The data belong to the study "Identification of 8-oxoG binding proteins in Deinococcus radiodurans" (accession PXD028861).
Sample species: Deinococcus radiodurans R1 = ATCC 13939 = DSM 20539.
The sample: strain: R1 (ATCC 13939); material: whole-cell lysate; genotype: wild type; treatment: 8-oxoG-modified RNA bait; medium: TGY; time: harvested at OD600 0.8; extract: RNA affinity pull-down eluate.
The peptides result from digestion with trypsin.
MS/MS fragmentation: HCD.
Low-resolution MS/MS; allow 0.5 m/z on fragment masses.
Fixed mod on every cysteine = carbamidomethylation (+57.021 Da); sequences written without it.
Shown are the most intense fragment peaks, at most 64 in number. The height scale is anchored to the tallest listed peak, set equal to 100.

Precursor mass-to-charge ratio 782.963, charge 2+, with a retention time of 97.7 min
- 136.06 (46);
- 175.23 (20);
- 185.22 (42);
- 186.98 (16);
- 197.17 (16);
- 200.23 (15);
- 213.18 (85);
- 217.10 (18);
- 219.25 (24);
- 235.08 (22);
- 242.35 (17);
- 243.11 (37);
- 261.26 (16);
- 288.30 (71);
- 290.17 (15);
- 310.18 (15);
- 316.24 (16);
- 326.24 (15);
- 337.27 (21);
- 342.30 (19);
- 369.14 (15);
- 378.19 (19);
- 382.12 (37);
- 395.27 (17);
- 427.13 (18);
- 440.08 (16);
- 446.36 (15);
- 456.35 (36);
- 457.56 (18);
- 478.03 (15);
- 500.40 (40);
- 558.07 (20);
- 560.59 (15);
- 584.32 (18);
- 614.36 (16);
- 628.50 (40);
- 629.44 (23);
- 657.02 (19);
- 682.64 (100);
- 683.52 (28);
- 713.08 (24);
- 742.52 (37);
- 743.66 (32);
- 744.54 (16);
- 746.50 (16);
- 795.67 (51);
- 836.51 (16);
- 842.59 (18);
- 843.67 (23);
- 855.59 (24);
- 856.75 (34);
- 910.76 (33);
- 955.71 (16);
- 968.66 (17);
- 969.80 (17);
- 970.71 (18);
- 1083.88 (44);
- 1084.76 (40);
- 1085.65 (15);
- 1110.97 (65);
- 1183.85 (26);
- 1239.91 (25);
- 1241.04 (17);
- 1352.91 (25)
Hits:
  VLLESIDIPEPVIK 99%
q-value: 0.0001; Protein match: Elongation factor G (fusA, Q9RXK5); Position in protein: 405-418; Species: Deinococcus radiodurans
Ion assignments: y(4) 456.35, y(6) 682.64, y(7) 795.67, y(8) 910.76, y(10) 1110.97, y(11) 1239.91, y(12) 1352.91, b(2) 213.18, b(3) 326.24, y(2)-H2O 242.35, a(2) 185.22, y(6) iso1 683.52, y(11) iso1 1241.04